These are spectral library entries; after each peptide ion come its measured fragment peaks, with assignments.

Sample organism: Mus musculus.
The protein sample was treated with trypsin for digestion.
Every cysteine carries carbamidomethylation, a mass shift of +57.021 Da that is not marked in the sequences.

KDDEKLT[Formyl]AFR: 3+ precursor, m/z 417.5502
102.0551 7 imm. E
110.0712 8
113.0708 4
116.0711 6
120.0807 16 imm. F
129.1022 69
130.0862 17
136.0757 16
147.1126 24
158.0915 5 y1-NH3
159.0759 4
171.1126 23
173.1276 4
175.1191 20 y1
185.1645 6
199.1075 10
201.1230 4
213.0870 6
226.1177 11 b2-H2O
226.1547 12
240.1340 7
244.1651 33
288.2033 7
353.6807 10
359.7018 5
369.2016 5
370.2183 4
380.1941 5
383.1908 6
393.2242 6 y3
408.7225 11
409.2150 10
411.8734 5 p-NH3+++
414.2117 8
428.2857 6
437.7404 4 y7-H2O++
464.7736 6
473.7772 10
474.2722 7
476.2591 6
482.7772 4
504.2556 14 y8++
508.2490 7
522.2653 17 y4
525.2747 5
527.3557 5
561.7758 9 y9++
580.3075 10
589.3476 6
591.2867 7
609.2985 16
618.3336 4 y5-NH3
619.3125 4
635.3486 15 y5
636.3459 44
660.3488 5
688.3420 15
706.3484 11
719.3824 14
720.3734 10
721.3980 6
737.3928 100
739.4339 8
747.3771 12
Confidence: fairly confident